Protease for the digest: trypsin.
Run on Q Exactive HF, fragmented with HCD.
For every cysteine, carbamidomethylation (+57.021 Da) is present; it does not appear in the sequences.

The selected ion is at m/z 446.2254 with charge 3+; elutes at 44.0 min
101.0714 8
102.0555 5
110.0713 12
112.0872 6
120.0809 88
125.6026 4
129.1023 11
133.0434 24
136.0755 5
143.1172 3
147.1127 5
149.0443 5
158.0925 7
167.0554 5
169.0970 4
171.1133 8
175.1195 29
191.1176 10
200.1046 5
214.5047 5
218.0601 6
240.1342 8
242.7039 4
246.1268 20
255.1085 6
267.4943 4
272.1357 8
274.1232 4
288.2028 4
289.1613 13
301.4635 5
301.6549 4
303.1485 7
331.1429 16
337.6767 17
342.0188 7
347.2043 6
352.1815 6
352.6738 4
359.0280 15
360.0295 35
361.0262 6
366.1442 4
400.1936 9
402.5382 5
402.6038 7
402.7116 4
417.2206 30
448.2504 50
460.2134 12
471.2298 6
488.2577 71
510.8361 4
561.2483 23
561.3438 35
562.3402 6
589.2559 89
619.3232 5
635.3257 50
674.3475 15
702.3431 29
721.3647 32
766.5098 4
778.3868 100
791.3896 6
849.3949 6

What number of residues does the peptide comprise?
11 residues in total.

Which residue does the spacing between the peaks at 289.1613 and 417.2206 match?
The step is 128.0593; glutamine (Q) has residue mass 128.0586 and matches it.

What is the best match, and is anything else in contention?
SSREEIFAQNR
Est. probability: 0.99

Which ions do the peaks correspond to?
m/z 175.1195: y1
m/z 289.1613: y2
m/z 417.2206: y3
m/z 488.2577: y4
m/z 635.3257: y5
m/z 460.2134: b4
m/z 589.2559: b5
m/z 702.3431: b6
m/z 158.0925: y1-NH3
m/z 272.1357: y2-NH3
m/z 400.1936: y3-NH3
m/z 471.2298: y4-NH3
m/z 674.3475: a6
m/z 200.1046: int AQ
m/z 101.0714: imm(Q)
m/z 102.0555: imm(E)
m/z 112.0872: imm(R-NH3)
m/z 120.0809: imm(F)

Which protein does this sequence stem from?
Myosin heavy chain 14 (MYH14, A0A8D1YSS1), residues 1725 to 1735; number of other genes with the same peptide: 3.

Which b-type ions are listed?
b4, b5 and b6.

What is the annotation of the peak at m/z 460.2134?
The ion b4 gives the peak at m/z 460.2134; it corresponds to the first 4 residues (SSRE), charge 1+.